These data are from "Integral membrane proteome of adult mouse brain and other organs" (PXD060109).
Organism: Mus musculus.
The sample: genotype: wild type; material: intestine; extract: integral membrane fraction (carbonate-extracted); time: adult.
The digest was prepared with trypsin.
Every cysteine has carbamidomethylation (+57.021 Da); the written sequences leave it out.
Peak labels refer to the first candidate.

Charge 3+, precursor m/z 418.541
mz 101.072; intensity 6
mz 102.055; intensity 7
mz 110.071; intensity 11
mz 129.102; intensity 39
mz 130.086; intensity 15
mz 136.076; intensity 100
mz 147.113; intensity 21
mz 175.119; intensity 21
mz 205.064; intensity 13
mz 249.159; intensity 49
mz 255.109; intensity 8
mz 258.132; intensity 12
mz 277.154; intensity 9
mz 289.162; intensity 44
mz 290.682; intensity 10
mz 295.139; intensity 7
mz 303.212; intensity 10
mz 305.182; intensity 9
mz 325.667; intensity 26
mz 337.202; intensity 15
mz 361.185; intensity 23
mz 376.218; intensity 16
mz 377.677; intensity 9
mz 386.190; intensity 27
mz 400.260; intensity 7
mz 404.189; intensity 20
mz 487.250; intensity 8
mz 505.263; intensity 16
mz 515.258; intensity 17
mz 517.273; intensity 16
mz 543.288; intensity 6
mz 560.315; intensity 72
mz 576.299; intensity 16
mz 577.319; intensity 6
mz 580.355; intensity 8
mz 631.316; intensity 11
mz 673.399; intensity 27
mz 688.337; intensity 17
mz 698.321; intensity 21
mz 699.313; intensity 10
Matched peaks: 102.055 imm E, 129.102 y1-H2O+, 130.086 y1-NH3+, 136.076 imm Y, 147.113 y1+, 258.132 b4++, 305.182 y3+, 376.218 y4+, 487.250 y5-H2O+, 505.263 y5+, 515.258 b4+, 576.299 y6+
Rank 1: RKDDYAEAGTK
Estimated probability: 0.99
Modified residues: none; Explained intensity: 35%; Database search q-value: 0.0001; From protein: Leucine-rich repeat transmembrane protein FLRT3 (Flrt3, Q8BGT1); Protein positions: 571-581; Organism: Mus musculus; Stretches of unproven order: R1-D4, G9-T10
Another precursor seems to contribute: M[+15.9949]GNLDNR [z=2] - 175.119 y1+, 205.064 b2+, 289.162 y2+, 404.189 y3+, 517.273 y4+, 631.316 y5+, 688.337 y6+